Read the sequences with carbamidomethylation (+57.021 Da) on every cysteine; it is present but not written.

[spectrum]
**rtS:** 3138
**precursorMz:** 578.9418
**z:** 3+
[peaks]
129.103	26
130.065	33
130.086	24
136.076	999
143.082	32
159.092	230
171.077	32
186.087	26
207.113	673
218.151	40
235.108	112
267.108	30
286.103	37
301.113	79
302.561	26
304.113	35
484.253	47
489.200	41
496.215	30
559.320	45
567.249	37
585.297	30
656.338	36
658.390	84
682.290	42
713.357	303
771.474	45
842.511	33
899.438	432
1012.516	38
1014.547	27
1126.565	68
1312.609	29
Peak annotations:
m/z 218.151: y2
m/z 484.253: y4
m/z 585.297: y5
m/z 656.338: y6
m/z 713.357: y7
m/z 899.438: y8
m/z 1012.516: y9
m/z 1126.565: y10
m/z 1312.609: y12
m/z 235.108: b2
m/z 129.103: y1-18
m/z 130.086: y1-17
m/z 207.113: a2
m/z 186.087: internal-AN
m/z 267.108: internal-HE
m/z 286.103: internal-STD-18
m/z 301.113: internal-DAN
m/z 304.113: internal-STD
m/z 136.076: immonium Y
m/z 159.092: immonium W
Match: AYSTDANIWGATHEAK
How sure: almost certain, 99%
Explained intensity: 87%
Bond coverage: 10 of 15
Probably co-isolated: AAGDALVSTVPR (2+), giving b2 143.082, y5 559.320, y6 658.390, y7 771.474, y8 842.511

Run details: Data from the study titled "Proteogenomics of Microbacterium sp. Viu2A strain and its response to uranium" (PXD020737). Species sampled: Microbacterium sp. Experimental condition: strain: Viu2A. Protease for the digest: trypsin. Instrument of acquisition: Q Exactive HF.